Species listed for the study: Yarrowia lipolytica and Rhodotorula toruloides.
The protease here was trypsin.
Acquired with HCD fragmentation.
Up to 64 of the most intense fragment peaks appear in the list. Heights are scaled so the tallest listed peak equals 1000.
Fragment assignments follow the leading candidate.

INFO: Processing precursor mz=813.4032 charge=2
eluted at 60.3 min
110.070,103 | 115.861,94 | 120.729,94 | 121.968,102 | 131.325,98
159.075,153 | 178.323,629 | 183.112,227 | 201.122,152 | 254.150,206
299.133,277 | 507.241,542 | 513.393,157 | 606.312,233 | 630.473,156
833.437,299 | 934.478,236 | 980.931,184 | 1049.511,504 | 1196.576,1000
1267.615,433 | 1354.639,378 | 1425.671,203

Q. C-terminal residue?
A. K = lysine.

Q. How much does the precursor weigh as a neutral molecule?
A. 1624.792 Da, obtained as 2 × (m/z − 1.00728).

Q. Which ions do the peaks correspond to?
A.
  159.075 int(SA)
  183.112 b2-H2O
  201.122 b2
  254.150 b3-H2O
  507.241 y5
  606.312 y6
  833.437 y8
  934.478 y9
  1049.511 y10
  1196.576 y11
  1267.615 y12
  1354.639 y13
  1425.671 y14

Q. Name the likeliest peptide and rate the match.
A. ISASAFDTNLVSASDK [firm, 99%]

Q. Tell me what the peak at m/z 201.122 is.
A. Peak m/z 201.122 -> b2: the first 2 residues (IS), charge 1+.

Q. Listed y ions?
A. y5, y6, y8, y9, y10, y11, y12, y13 and y14.

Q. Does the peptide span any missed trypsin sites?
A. Missed cleavages: none.

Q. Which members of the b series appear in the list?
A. b2.